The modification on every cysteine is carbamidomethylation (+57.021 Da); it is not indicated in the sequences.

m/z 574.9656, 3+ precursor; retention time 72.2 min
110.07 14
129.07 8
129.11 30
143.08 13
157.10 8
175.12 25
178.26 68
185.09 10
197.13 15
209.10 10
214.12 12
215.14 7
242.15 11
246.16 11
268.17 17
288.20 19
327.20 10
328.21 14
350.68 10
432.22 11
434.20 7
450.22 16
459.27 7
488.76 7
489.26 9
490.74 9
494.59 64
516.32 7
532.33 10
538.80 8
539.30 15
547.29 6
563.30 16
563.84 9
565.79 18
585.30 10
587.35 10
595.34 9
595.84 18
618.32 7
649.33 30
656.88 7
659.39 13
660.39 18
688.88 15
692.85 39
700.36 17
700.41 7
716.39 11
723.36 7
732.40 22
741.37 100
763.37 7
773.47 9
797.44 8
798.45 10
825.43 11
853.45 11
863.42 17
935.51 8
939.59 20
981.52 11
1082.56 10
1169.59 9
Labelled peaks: 175.12 -> y1 +R, 288.20 -> y2 +L, 516.32 -> y4 +VE, 587.35 -> y5 +A, 716.39 -> y6 +E, 853.45 -> y7 +H, 981.52 -> y9 +GA, 1082.56 -> y10 +T, 1169.59 -> y11 +S, 585.30 -> y11 2+, 649.33 -> y13 2+ +GA, 692.85 -> y14 2+ +S, 741.37 -> y15 2+ +P, 494.59 -> y15 3+, 143.08 -> b2 +AA, 242.15 -> b3 +V, 268.17 -> internal-AVP, 110.07 -> immonium H
Peptide call: AAVPSGASTGAHEAVELR (high)
Mods: none | Molecular formula: C72H119N23O26 | Theoretical neutral mass: 1721.8697 Da | Precursor mass error: +3.1 ppm | Intensity explained: 41% | Backbone bonds with an ion: 13 of 17 | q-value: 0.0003 | Neutral mass: 1721.875 Da | Order not fixed by the main ion series: G6-A7, G10-A11, V15-E16

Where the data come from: Sample species: Rhizobium etli CFN 42. Experimental condition: strain: CFN42; material: bacteroids from root nodules; setting: symbiosis with Phaseolus vulgaris; time: 18 days post-inoculation. Proteolysis: trypsin. MS instrument: LTQ | fragmentation: HCD.